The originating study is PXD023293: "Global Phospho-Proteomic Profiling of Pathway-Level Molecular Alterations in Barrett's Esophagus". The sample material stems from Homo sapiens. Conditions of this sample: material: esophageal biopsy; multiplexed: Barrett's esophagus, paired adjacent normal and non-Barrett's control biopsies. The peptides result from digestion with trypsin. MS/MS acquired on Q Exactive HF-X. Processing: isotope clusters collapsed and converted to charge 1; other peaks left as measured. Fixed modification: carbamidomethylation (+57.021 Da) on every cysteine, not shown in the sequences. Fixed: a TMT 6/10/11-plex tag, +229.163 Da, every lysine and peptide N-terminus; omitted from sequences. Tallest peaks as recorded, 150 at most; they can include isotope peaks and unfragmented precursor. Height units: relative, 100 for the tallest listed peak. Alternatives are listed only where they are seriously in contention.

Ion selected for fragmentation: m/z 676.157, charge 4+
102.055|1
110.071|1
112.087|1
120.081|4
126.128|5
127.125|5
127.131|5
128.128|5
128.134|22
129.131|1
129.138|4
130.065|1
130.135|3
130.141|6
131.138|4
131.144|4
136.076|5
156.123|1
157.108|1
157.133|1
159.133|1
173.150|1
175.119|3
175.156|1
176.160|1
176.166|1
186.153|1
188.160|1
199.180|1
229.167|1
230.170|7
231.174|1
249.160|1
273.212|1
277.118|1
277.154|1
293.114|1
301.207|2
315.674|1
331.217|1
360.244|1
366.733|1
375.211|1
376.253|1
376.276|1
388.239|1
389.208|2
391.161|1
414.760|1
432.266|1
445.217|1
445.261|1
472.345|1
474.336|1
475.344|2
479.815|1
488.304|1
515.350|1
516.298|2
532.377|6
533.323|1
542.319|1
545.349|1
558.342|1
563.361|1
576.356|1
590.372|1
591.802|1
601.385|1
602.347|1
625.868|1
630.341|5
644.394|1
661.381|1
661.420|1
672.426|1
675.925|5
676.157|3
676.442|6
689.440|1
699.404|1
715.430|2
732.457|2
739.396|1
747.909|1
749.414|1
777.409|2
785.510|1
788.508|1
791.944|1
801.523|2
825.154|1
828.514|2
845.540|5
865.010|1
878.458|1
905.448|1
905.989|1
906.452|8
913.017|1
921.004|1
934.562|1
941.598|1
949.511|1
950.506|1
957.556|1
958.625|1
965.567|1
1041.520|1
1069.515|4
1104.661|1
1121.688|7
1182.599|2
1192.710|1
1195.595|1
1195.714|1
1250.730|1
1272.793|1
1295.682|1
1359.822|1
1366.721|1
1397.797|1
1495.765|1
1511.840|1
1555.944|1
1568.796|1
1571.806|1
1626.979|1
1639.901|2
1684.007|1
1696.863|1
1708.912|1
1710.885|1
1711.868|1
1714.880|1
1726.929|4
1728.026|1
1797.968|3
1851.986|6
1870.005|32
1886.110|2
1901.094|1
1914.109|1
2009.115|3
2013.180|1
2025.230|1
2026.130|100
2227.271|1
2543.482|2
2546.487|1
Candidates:
- VKDGPGGKEATWVVDVK (probable)
Theoretical neutral mass: 2700.5986 Da
Backbone bonds with an ion: 9 of 16
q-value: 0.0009
Protein match: Sterol carrier protein 2 (SCP2, P22307)
Position in protein: 463-479
Precursor neutral mass: 2700.599 Da
Ion assignments: 128.134 [reporter ion]; 230.170 [cleaved tag]; 130.141 [reporter ion]; 127.131 [reporter ion]; 126.128 [reporter ion]; 128.128 [reporter ion]; 127.125 [reporter ion]; 131.138 [reporter ion]; 129.138 [reporter ion]; 131.144 [reporter ion]; 130.135 [reporter ion]; 676.157 [precursor++++]; 801.523 [b3]; 475.344 [y2]; 1886.110 [a12]; 376.276 [y1]; 2227.271 [b15]; 689.440 [y4]; 590.372 [y3]; 2013.180 [b13]; 102.055 [immonium E]; 1914.109 [b12]; 1728.026 [b11]; 1901.094 [y14]; 1555.944 [b9]; 1626.979 [b10]; 788.508 [y5]; 129.131 [reporter ion]; 231.174 [cleaved tag isotope]; 865.010 [y12-H2O++]; 957.556 [b12++]